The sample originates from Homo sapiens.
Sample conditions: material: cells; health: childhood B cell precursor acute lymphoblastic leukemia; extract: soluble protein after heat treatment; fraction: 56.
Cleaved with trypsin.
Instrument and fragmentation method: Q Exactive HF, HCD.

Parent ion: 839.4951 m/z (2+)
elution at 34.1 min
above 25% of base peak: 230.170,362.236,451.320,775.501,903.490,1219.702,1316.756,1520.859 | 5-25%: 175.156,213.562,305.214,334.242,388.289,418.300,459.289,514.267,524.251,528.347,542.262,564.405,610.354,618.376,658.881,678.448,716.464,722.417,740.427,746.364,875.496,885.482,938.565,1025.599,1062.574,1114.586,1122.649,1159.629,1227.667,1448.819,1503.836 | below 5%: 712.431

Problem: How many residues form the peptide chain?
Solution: 10 amino acid residues.

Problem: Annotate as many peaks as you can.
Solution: 305.214 is cleaved tag | 334.242 is a1 | 362.236 is b1 | 451.320 is y1 | 459.289 is b2 | 528.347 is a3 | 542.262 is PPPSY internal | 564.405 is y2 | 610.354 is y8^2+ | 658.881 is y9^2+ | 678.448 is y3 | 712.431 is a5 | 722.417 is b5-H2O | 740.427 is b5 | 775.501 is y4 | 875.496 is a6 | 885.482 is b6-H2O | 903.490 is b6 | 938.565 is y5 | 1025.599 is y6 | 1114.586 is b8 | 1122.649 is y7 | 1219.702 is y8 | 1227.667 is b9 | 1316.756 is y9

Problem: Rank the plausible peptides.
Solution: (+304.21)-GPPPSYPNLK(+304.21) [high]

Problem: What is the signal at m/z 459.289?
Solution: m/z 459.289 is b2: the first 2 residues (GP), charge 1+.